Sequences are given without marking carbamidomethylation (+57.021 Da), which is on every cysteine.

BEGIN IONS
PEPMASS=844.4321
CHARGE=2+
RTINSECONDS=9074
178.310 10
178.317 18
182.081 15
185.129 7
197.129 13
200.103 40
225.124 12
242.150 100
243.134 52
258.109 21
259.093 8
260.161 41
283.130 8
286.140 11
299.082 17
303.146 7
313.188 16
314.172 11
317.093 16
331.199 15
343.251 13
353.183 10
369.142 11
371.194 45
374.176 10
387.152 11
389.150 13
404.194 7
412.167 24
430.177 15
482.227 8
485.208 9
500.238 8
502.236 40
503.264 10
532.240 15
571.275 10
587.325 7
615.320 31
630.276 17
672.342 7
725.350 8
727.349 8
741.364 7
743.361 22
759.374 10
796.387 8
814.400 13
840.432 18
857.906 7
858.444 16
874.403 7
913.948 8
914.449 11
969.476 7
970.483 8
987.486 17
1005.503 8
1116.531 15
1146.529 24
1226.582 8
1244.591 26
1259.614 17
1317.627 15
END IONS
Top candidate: IQEMIGSVEEQLAQL [99%]
Modifications: none; Theoretical neutral mass: 1686.8498 Da; Mass error: -0.1 ppm; Intensity explained: 63%; Bonds covered: 12 of 14; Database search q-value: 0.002; From protein: Keratin, type I cytoskeletal 14 (KRT14, P02533); Position in protein: 373-387; Organism: Homo sapiens
Annotation:
260.16 → y2
331.20 → y3
242.15 → b2
371.19 → b3
502.24 → b4
615.32 → b5
672.34 → b6
759.37 → b7
858.44 → b8
987.49 → b9
1116.53 → b10
1244.59 → b11
243.13 → y2-17
313.19 → y3-18
314.17 → y3-17
225.12 → b2-17
353.18 → b3-18
485.21 → b4-17
741.36 → b7-18
840.43 → b8-18
969.48 → b9-18
1226.58 → b11-18
587.33 → a5
185.13 → internal LA
200.10 → internal AQ
258.11 → internal QE
259.09 → internal EE
369.14 → internal EEQ-18
374.18 → internal EMI
387.15 → internal EEQ
389.15 → internal QEM
500.24 → internal EEQL
970.48 → b9-18 isotope

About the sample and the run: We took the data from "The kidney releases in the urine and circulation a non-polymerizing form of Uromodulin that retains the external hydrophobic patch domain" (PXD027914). This one is from Homo sapiens. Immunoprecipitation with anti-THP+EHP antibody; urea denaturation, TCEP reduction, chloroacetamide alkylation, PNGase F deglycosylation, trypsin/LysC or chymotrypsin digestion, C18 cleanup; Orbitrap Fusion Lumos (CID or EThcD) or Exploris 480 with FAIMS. Sample conditions: method: Orbitrap Fusion Lumos, chymotrypsin digest, EThcD. enzyme=chymotrypsin. Ion dissociation was performed by HCD.